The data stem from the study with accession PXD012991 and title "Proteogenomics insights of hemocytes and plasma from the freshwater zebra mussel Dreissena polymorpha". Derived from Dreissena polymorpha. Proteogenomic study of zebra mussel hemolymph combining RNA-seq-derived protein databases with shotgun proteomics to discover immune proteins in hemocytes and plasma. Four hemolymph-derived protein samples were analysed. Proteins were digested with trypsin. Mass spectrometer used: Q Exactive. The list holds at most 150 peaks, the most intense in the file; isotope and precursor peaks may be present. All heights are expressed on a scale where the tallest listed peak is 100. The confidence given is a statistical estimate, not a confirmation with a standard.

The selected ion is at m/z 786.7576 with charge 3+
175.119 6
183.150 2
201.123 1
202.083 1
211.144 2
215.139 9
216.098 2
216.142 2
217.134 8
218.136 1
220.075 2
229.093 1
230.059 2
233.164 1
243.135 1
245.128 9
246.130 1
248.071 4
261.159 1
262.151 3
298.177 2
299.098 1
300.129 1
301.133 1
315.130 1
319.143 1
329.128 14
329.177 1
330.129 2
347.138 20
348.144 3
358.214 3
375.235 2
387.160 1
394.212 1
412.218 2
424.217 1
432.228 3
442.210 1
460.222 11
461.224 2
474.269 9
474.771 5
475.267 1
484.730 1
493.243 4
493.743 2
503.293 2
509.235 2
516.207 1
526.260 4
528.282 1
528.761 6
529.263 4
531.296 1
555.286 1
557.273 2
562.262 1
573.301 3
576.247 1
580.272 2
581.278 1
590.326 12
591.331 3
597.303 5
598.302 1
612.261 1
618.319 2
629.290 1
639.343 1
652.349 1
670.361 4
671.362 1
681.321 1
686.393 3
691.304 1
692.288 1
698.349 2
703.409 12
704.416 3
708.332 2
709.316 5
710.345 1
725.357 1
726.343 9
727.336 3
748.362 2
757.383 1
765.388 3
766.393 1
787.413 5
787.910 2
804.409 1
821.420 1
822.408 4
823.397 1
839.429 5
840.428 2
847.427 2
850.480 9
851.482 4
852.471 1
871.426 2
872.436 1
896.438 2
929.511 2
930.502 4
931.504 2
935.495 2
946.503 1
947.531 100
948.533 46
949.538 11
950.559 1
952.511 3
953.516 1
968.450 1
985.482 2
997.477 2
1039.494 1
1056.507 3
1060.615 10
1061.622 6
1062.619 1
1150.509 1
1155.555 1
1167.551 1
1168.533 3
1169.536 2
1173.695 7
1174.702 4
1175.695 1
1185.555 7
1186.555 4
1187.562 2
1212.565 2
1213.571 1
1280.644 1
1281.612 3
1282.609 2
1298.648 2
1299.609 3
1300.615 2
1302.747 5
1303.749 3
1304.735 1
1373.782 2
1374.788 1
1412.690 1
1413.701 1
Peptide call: C(+57.02)SVLPLSNNAELLPFISQISR [99%]
Modifications: carbamidomethylation on C1
Chemical formula: C104H172N28O32S
Calculated monoisotopic mass: 2357.2413 Da
Matched intensity: 78%
Bonds covered: 19 of 20
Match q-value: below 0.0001
Residues whose order the peaks leave open: C1-S2
Fragment ions:
947.53,y(8)
948.53,y(8) isotope
347.14,b(3)
329.13,b(3)-18
590.33,y(5)
703.41,y(6)
460.22,b(4)
949.54,y(8) 2nd isotope
1060.62,y(9)
215.14,EL-28 internal
474.27,y(8)(2+)
850.48,y(7)
245.13,y(2)-17
1185.56,b(11)
1173.70,y(10)
175.12,y(1)
1061.62,y(9) isotope
1302.75,y(11)
597.30,PLSNNA internal
474.77,y(8)(2+) isotope
248.07,b(2)
930.50,y(8)-17
1174.70,y(10) isotope
851.48,y(7) isotope
1186.56,b(11) isotope
526.26,PLSNN internal
670.36,b(6)
358.21,y(3)-17
704.42,y(6) isotope
348.14,b(3) isotope
591.33,y(5) isotope
1168.53,b(11)-17
262.15,y(2)
1281.61,b(12)-17
1056.51,b(10)
1303.75,y(11) isotope
573.30,y(5)-17
432.23,a(4)
557.27,b(5)
929.51,y(8)-18
230.06,b(2)-18
1298.65,b(12)
1169.54,b(11)-17 isotope
503.29,y(4)
412.22,PLSN internal
330.13,b(3)-18 isotope
220.08,a(2)
985.48,b(9)
461.22,b(4) isotope
871.43,b(8)
931.50,y(8)-17 isotope
375.24,y(3)
183.15,LP-28 internal
211.14,LP internal
1282.61,b(12)-17 isotope
1187.56,b(11) 2nd isotope
216.14,EL-28 internal isotope
298.18,PLS internal
1373.78,y(12)
216.10,SQ internal
233.16,FI-28 internal
387.16,SNNA internal
757.38,b(7)
202.08,SN internal
1374.79,y(12) isotope
442.21,b(4)-18
598.30,PLSNNA internal isotope
968.45,b(9)-17
319.14,a(3)
1062.62,y(9) 2nd isotope
229.09,NN internal
243.14,EL internal
1039.49,b(10)-17
1167.55,b(11)-18
246.13,y(2)-17 isotope
261.16,FI internal
300.13,NNA internal
1280.64,b(12)-18
872.44,b(8) isotope
315.13,NAE internal
201.12,LS internal
671.36,b(6) isotope
652.35,b(6)-18